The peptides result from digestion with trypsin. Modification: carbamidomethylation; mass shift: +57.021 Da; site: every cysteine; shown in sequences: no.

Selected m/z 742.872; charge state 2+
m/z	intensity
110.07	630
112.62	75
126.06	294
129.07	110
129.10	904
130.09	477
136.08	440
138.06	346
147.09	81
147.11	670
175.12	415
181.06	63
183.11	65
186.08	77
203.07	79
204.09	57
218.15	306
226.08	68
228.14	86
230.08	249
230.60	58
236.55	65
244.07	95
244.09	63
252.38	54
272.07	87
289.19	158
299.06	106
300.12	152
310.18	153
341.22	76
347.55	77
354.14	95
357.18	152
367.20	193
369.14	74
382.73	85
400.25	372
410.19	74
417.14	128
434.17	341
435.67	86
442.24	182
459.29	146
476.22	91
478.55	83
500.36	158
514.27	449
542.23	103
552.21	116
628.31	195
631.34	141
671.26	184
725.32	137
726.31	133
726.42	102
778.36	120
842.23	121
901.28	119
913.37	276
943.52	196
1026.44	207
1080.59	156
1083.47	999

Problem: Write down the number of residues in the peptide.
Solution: 14 residues in total.

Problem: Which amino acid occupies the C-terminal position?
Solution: Lysine, symbol K.

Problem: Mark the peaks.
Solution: 1083.47 b10, 129.10 y1-H2O, 147.11 y1, 110.07 immonium H, 130.09 y1-NH3, 218.15 y2, 913.37 b8, 1026.44 b9, 943.52 y9, 671.26 b6, 289.19 y3, 1080.59 y10, 300.12 b3-H2O, 459.29 y5, 542.23 b5, 354.14 SHE internal

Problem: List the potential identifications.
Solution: [Acetyl]-SSTSHEQNLGLAAK 99%

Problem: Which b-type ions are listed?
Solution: b5, b6, b8, b9 and b10.

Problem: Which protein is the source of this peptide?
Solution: Arrestin_N domain-containing protein (A0A3Q0KP64), residues 2 to 15.

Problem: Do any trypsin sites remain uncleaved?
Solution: No site was missed.

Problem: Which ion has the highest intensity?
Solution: Ion b10 is the peak at m/z 1083.47: the first 10 residues (SSTSHEQNLG), charge 1+.